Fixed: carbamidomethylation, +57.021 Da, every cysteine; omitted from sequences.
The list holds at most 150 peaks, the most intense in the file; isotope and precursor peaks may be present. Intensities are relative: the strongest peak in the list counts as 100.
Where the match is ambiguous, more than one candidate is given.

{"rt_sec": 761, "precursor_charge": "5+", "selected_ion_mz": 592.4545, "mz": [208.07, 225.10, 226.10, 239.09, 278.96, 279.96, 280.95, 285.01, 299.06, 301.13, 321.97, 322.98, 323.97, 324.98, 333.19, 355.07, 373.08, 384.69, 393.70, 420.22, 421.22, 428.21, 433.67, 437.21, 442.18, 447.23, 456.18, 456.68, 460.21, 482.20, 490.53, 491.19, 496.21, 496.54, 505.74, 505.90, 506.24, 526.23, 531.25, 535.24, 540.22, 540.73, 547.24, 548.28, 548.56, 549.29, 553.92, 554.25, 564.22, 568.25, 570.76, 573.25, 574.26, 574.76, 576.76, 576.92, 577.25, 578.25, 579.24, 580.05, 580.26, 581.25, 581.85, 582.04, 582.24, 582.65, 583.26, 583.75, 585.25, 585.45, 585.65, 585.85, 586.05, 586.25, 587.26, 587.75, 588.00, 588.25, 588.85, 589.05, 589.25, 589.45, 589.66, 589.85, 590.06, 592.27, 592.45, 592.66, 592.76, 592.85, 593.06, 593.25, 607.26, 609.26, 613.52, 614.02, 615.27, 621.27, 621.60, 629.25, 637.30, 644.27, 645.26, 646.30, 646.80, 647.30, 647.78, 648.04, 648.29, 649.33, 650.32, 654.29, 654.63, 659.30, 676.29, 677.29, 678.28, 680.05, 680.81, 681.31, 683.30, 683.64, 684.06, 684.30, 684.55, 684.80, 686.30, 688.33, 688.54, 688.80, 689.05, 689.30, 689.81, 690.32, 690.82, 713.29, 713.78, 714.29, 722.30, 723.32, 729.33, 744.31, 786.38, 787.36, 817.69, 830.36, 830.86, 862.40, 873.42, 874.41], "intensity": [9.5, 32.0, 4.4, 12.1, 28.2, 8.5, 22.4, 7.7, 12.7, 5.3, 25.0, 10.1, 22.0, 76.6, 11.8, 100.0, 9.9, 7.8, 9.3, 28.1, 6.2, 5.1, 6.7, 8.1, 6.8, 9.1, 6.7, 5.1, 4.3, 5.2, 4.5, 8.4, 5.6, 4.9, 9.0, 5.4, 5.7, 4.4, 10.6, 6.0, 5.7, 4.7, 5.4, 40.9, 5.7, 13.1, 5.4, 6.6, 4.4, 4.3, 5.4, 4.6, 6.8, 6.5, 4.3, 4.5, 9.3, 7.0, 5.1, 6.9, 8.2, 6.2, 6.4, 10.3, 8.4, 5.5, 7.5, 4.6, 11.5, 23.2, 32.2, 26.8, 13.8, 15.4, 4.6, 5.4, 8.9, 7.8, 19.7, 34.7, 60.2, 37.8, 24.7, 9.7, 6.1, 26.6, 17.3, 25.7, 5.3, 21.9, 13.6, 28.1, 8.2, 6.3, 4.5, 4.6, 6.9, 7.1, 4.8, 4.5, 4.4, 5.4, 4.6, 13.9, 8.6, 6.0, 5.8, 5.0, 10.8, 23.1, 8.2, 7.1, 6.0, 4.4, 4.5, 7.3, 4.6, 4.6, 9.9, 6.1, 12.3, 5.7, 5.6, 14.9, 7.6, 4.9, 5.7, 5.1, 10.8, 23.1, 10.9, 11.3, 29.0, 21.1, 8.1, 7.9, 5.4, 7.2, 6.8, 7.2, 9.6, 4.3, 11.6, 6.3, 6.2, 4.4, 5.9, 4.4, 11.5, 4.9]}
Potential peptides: unidentified

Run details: The biological source of the sample is Homo sapiens. Enzymatic digestion was performed using trypsin. The instrument was Q Exactive HF.